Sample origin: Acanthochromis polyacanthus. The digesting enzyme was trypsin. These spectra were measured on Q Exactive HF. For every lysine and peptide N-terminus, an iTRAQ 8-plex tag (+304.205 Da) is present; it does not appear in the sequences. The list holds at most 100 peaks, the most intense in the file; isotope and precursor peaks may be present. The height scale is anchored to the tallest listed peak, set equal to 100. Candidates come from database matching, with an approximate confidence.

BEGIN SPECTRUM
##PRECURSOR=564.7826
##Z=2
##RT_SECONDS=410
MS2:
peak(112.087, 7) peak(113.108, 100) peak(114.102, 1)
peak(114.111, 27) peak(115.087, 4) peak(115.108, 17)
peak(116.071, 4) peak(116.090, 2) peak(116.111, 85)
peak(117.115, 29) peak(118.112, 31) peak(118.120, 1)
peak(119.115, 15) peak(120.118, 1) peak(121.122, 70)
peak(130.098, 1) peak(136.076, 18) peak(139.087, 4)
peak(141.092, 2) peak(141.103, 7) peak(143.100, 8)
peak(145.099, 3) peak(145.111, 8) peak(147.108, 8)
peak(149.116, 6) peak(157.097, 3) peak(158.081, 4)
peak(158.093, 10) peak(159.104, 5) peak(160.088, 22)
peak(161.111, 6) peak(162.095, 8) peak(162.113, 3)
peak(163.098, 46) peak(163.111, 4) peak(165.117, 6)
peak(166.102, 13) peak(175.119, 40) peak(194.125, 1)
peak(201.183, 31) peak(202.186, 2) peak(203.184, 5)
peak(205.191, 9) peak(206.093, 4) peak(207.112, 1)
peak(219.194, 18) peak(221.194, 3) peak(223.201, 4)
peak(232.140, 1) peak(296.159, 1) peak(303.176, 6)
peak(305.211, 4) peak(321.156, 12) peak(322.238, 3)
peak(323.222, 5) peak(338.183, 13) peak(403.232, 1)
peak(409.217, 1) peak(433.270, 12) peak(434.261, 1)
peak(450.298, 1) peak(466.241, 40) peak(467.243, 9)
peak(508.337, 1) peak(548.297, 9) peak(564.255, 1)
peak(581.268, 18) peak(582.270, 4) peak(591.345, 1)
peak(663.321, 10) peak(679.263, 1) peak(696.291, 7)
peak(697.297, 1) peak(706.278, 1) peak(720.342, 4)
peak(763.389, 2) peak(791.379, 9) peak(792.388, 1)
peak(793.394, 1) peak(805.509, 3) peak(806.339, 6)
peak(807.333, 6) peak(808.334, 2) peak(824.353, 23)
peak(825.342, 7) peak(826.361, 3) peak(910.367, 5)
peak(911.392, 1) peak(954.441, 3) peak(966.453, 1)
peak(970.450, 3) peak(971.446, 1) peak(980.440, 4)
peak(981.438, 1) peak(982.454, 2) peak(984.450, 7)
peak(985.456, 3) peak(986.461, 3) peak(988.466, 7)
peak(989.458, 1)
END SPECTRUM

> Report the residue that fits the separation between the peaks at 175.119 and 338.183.
The interval measures 163.064 and matches tyrosine (Y), residue mass 163.063.

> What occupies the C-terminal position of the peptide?
Residue: arginine (R).

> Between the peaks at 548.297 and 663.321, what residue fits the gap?
Gap of 115.024 observed, consistent with residue mass 115.027 for aspartate (D).

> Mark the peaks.
imm(R-NH3) = 112.087, reporter ion = 113.108, reporter ion = 114.102, reporter ion = 114.111, reporter ion = 115.108, reporter ion = 116.111, reporter ion = 117.115, reporter ion = 118.112, reporter ion = 118.120, reporter ion = 119.115, reporter ion = 120.118, reporter ion = 121.122, imm(Y) = 136.076, y1-NH3 = 158.093, y1 = 175.119, tag ion = 305.211, y2-NH3 = 321.156, y2 = 338.183, y3 = 409.217, b1 = 433.270, y4 = 466.241, y4 M+1 = 467.243, b2 = 548.297, y5 = 581.268, y5 M+1 = 582.270, b3 = 663.321, y6-NH3 = 679.263, y6 = 696.291, y6 M+1 = 697.297, b4 = 720.342, a5 = 763.389, b5 = 791.379, b5 M+1 = 792.388, b5 M+2 = 793.394, b6 = 954.441

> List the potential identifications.
* QDDGAYR, probability 0.99